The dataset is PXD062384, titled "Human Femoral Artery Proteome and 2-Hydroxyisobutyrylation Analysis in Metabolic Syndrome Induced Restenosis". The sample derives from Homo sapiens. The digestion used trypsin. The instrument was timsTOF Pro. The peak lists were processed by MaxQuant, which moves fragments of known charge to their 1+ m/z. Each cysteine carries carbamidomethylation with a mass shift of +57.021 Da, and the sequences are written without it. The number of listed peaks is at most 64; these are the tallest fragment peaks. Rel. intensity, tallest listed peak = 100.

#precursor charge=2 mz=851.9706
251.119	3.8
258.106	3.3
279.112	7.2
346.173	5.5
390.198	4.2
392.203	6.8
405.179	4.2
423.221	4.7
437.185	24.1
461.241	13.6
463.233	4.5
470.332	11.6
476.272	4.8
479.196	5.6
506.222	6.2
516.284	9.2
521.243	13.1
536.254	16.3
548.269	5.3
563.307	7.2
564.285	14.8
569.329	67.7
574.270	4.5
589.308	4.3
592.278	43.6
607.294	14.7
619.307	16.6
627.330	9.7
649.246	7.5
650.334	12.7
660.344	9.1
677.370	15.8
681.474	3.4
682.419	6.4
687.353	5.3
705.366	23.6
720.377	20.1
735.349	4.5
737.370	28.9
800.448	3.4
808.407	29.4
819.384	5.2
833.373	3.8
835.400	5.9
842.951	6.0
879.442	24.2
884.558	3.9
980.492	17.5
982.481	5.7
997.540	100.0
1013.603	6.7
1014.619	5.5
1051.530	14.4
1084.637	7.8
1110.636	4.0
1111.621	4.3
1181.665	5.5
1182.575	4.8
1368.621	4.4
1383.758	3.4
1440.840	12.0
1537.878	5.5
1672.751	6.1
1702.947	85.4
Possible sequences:
1. FN[Deamidated]DKLAEGFPLPLLK (confidence 0.55)
Precursor neutral mass: 1701.927 Da
Labelled peaks: 470.332 = y4, 506.222 = b4, 619.307 = b5, 819.384 = b7, 884.558 = y8, 1013.603 = y9, 1084.637 = y10, 1440.840 = y13, 1702.947 = parent